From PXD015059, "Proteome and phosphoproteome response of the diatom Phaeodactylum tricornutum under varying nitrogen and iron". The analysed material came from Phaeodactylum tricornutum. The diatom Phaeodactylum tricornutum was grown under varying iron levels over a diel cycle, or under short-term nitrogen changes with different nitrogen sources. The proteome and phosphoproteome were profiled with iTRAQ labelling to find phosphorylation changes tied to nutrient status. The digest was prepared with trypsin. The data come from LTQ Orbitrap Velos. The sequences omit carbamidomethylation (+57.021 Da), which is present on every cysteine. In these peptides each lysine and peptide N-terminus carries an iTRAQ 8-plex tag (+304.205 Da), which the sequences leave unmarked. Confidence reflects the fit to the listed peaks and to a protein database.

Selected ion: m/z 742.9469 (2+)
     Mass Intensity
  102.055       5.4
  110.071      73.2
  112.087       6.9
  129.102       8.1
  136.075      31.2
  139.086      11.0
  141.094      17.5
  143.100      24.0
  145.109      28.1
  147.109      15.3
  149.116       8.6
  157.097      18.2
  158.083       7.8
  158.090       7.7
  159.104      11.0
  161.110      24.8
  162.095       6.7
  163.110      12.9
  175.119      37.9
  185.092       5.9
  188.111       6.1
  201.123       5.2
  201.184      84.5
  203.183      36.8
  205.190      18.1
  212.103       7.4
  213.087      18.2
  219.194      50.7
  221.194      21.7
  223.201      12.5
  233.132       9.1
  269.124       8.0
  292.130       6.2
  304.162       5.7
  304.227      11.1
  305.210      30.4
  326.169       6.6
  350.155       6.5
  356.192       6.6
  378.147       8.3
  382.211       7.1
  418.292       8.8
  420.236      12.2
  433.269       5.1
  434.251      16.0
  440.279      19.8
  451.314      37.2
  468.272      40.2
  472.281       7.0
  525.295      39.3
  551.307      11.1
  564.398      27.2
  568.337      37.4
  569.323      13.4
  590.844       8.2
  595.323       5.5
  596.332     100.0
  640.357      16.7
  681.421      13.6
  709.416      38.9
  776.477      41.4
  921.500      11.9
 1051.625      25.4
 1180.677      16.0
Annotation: b3 at 596.33 | y4 at 776.48 | b1 at 468.27 | b2 at 525.30 | b4 at 709.42 | a3 at 568.34 | y1 at 451.31 | imm Y at 136.08 | whole tag at 305.21 | y2 at 564.40 | a1 at 440.28 | a4 at 681.42 | b6 at 921.50 | IPD internal at 326.17
Hits:
- YGAIPDLK - 99%
Elemental formula: C55[13C]14H113N15[15N]2O18; Share of listed intensity explained: 37%; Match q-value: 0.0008